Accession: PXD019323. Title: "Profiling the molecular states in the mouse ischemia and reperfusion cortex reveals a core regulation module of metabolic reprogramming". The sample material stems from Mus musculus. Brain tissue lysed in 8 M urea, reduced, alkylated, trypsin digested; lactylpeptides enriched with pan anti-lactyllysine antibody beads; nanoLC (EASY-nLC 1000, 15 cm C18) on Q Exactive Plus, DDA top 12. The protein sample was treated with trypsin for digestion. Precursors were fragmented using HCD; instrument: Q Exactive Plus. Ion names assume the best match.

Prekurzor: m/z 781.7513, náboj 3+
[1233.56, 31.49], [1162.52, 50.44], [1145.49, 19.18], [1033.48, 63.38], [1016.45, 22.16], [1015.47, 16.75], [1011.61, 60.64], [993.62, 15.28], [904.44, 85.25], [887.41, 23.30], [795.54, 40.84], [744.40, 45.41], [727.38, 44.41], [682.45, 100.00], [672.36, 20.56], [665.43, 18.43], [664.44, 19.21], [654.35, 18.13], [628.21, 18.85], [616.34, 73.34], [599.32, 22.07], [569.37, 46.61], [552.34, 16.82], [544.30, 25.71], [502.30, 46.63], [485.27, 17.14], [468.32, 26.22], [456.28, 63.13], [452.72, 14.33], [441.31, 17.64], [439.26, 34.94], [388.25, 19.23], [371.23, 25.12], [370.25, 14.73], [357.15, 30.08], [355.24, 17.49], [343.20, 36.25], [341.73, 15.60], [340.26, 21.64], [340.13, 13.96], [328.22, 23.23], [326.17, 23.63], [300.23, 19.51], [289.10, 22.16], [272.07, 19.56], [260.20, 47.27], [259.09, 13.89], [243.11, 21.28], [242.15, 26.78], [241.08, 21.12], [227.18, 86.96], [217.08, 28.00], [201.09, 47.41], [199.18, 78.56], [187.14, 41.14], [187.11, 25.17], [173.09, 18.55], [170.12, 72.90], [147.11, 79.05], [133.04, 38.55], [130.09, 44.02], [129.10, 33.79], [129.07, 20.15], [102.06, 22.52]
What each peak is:
* 147.11 = y1
* 260.20 = y2
* 388.25 = y3
* 502.30 = y4
* 616.34 = y5
* 744.40 = y6
* 904.44 = y7
* 452.72 = y7 2+
* 1033.48 = y8
* 1162.52 = y9
* 1233.56 = y10
* 227.18 = b2
* 340.26 = b3
* 468.32 = b4
* 682.45 = b5
* 341.73 = b5 2+
* 795.54 = b6
* 1011.61 = b8
* 129.10 = y1-H2O
* 130.09 = y1-NH3
* 370.25 = y3-H2O
* 371.23 = y3-NH3
* 485.27 = y4-NH3
* 599.32 = y5-NH3
* 727.38 = y6-NH3
* 887.41 = y7-NH3
* 1015.47 = y8-H2O
* 1016.45 = y8-NH3
* 1145.49 = y9-NH3
* 664.44 = b5-H2O
* 665.43 = b5-NH3
* 199.18 = a2
* 173.09 = internal AE-CO
* 201.09 = internal AE
* 217.08 = internal TD
* 241.08 = internal EE-H2O
* 242.15 = internal IQ
* 243.11 = internal QN
* 259.09 = internal EE
* 289.10 = internal C[Carbamidomethyl]Q
* 300.23 = internal K[hydroxyisobutyryl]L-CO
* 328.22 = internal K[hydroxyisobutyryl]L
* 343.20 = internal QK[hydroxyisobutyryl]
* 355.24 = internal LIQ
* 357.15 = internal QNN
* 456.28 = internal IQK[hydroxyisobutyryl]
* 544.30 = internal K[hydroxyisobutyryl]LTD
* 569.37 = internal LIQK[hydroxyisobutyryl]
* 102.06 = imm E
* 133.04 = imm C(cam)
Ranked matches:
* LLIQK[hydroxyisobutyryl]LTDVAEEC[Carbamidomethyl]QNNQLK [90%]
Mods: hydroxyisobutyrylation on K5 and carbamidomethylation on C13
Mass error: +7.2 ppm
Matched intensity: 84%
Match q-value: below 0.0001
Measured neutral mass: 2342.232 Da